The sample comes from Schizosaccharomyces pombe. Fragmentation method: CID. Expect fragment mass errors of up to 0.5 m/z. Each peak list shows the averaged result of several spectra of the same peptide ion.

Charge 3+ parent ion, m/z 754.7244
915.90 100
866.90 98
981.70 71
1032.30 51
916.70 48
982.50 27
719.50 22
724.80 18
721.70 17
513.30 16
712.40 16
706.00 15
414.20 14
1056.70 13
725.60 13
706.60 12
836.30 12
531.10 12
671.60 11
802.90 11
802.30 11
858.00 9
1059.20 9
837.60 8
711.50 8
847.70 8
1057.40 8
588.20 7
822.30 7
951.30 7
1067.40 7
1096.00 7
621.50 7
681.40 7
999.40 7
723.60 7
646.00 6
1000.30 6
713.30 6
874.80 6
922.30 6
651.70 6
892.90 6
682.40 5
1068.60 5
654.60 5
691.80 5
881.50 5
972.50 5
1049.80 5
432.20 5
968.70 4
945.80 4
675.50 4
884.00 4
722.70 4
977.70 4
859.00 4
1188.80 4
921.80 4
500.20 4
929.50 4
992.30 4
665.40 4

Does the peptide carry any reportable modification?
Modifications to report: none.

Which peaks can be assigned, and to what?
836.30 y8 | 999.40 y9 +Y | 1056.70 y10 +G | 671.60 y13++ +TAL | 802.90 y15++ +VY | 866.90 y16++ +Q | 915.90 y17++ +V | 981.70 y18++ +M | 1032.30 y19++ +T | 712.40 y20+++ +A | 432.20 b5 | 531.10 b6 +V | 513.30 b6-H2O | 414.20 b5-H2O or y12+++

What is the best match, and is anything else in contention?
1) AGATMVQVYTALGYDGPVIAHK	confident, 99%

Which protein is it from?
Dihydroorotate dehydrogenase (quinone), mitochondrial (ura3, P32747), residues 400 to 421.